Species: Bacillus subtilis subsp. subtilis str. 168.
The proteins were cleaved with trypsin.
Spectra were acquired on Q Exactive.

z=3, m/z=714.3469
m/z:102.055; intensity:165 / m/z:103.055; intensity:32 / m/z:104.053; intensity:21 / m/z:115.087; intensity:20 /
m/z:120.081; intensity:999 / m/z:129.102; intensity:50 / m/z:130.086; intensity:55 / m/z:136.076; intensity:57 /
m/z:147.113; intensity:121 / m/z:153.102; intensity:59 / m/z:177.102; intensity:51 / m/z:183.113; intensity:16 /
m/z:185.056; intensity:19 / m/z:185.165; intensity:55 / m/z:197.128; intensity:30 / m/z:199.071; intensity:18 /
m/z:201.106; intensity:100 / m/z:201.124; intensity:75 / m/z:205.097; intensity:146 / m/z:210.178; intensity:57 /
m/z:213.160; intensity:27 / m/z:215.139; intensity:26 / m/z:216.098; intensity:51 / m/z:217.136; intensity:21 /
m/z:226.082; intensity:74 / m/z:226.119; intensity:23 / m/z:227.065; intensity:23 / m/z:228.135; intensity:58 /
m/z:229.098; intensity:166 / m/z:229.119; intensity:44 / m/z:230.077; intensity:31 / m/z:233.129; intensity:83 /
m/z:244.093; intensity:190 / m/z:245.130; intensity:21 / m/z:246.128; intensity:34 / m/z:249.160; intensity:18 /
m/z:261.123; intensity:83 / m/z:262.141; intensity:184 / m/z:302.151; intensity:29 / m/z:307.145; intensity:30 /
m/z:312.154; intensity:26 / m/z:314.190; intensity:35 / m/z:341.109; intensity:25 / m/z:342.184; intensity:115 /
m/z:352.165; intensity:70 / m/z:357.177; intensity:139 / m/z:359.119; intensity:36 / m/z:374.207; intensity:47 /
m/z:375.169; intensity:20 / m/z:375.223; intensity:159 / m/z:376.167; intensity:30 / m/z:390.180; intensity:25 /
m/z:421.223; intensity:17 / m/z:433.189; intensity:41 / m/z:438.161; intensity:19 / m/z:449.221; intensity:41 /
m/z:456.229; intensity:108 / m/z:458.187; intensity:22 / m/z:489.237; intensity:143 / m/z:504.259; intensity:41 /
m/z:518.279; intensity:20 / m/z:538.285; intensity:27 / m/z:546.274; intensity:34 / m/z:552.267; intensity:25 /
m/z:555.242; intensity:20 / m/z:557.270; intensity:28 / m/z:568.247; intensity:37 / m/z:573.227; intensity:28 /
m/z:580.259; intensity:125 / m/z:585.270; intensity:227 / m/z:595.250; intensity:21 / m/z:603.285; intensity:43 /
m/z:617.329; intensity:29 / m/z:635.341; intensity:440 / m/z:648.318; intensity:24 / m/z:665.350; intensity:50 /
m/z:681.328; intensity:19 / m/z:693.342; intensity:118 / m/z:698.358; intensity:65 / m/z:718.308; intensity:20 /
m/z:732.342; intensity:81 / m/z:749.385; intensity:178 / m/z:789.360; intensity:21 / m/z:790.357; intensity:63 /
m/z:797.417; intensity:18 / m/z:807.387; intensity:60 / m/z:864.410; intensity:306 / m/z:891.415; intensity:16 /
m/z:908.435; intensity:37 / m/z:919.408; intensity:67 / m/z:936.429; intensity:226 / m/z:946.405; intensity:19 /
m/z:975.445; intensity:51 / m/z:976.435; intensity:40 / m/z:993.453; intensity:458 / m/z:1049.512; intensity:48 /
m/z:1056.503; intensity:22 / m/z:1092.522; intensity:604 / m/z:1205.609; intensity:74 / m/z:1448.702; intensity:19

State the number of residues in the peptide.
18 residues in total.

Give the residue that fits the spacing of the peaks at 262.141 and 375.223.
Spacing 113.082 -> leucine or isoleucine (L/I), residue mass 113.084.

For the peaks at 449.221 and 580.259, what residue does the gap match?
A difference of 131.038 is observed; it matches methionine (M), residue mass 131.040.

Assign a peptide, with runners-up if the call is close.
FGFPMINEIVEDNPYLDK
Posterior probability: 99%

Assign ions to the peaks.
147.11	y1
262.14	y2
375.22	y3
538.29	y4
635.34	y5
749.39	y6
864.41	y7
993.45	y8
1092.52	y9
1205.61	y10
1448.70	y12
205.10	b2
352.17	b3
449.22	b4
580.26	b5
693.34	b6
807.39	b7
936.43	b8
1049.51	b9
129.10	y1-H2O
130.09	y1-NH3
617.33	y5-H2O
975.45	y8-H2O
976.44	y8-NH3
790.36	b7-NH3
919.41	b8-NH3
177.10	a2
421.22	a4
552.27	a5
665.35	a6
908.44	a8
185.17	int. IV-CO
201.12	int. VE-CO
213.16	int. IV
216.10	int. NE-CO
217.14	int. FP-CO
226.08	int. NE-H2O
228.14	int. IN
229.12	int. VE
230.08	int. DN
233.13	int. PY-CO
244.09	int. NE
245.13	int. FP
261.12	int. PY
302.15	int. GFP
341.11	int. EDN-H2O
342.18	int. PMI
357.18	int. INE
359.12	int. EDN
374.21	int. PYL
375.17	int. NPY
376.17	int. FPM
433.19	int. GFPM
456.23	int. PMIN
458.19	int. VEDN
489.24	int. PYLD
585.27	int. PMINE
698.36	int. PMINEI
102.06	imm E
104.05	imm M
120.08	imm F
136.08	imm Y